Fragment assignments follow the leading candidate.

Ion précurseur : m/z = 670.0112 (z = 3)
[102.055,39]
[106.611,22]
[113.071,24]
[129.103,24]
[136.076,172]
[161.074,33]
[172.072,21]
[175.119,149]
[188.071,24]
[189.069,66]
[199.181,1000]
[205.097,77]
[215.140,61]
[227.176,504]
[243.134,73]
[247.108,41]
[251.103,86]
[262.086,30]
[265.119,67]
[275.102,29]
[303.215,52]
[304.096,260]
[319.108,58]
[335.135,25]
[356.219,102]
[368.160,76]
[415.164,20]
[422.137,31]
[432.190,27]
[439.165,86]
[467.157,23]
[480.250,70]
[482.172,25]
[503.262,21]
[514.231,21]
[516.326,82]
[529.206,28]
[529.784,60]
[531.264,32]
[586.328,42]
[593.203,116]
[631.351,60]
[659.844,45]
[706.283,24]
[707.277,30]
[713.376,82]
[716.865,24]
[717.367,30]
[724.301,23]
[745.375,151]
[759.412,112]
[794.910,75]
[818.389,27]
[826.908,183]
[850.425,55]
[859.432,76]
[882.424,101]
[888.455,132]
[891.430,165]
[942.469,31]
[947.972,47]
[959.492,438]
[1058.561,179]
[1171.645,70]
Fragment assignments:
175.12 y1 +R
303.22 y2 +K
516.33 y4 +NV
631.35 y5 +D
759.41 y6 +Q
888.46 y7 +E
959.49 y8 +A
480.25 y8²⁺
1058.56 y9 +V
529.78 y9²⁺
1171.65 y10 +L
586.33 y10²⁺
659.84 y11²⁺ +M[Oxidation]
716.87 y12²⁺ +N
745.38 y13²⁺ +G
826.91 y14²⁺ +Y
891.43 y15²⁺ +E
947.97 y16²⁺ +L
227.18 b2 +LL
356.22 b3 +E
942.47 y8-NH3
713.38 y13-CH4SO²⁺
794.91 y14-CH4SO²⁺
818.39 y14-NH3²⁺
859.43 y15-CH4SO²⁺
882.42 y15-H2O²⁺
199.18 a2
172.07 GN internal
215.14 LE-CO internal
243.13 LE internal
262.09 NM[Oxidation] internal
319.11 GNM[Oxidation] internal
335.14 YGN internal
432.19 GNM[Oxidation]L internal
482.17 YGNM[Oxidation] internal
102.06 E immonium
136.08 Y immonium
717.37 y12²⁺ 13C
Proposed peptide: LLEYGNM[Oxidation]LVAEQDNVKR (prob. 0.99)
Modifications: oxidation on M7
Formula: C86H142N24O29S
Intensity explained: 78%
Backbone bonds with an ion: 15 of 16
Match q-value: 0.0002
Residues the ladder does not order: N14-V15

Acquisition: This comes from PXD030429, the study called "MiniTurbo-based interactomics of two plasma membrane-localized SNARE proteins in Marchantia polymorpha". Sample organism: Marchantia polymorpha. Cleavage enzyme: trypsin. The measurements used Q Exactive as the mass spectrometer and HCD for fragmentation.